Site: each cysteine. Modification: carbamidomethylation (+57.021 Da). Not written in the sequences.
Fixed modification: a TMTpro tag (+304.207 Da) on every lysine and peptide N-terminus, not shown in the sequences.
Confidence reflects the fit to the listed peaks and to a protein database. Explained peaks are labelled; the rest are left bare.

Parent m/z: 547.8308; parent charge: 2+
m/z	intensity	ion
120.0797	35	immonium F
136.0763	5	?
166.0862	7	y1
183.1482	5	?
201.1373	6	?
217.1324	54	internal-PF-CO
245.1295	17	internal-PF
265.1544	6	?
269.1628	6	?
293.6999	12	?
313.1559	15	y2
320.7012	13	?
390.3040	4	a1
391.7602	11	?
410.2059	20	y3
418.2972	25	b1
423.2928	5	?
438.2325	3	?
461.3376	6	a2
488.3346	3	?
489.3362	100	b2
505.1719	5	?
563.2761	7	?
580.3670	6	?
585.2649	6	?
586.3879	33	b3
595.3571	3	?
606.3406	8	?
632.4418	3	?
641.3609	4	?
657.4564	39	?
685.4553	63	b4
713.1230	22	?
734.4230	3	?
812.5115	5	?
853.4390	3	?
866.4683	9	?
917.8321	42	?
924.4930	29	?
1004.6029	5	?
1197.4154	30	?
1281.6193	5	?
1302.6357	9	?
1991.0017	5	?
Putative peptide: LAPVPFF 99%
Modifications: only the fixed ones
Molecular formula: C50[13C]7H84N8[15N]2O11
Source protein: Adenine phosphoribosyltransferase (APRT, P07741)

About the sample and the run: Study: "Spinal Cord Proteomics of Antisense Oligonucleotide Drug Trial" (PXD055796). The sample was prepared from Homo sapiens. Sample conditions: run type: fraction series; material: spinal cord tissue; extract: high-pH reversed-phase peptide fraction; fraction: 28. Digested with trypsin. Instrument and fragmentation method: Orbitrap Astral, HCD.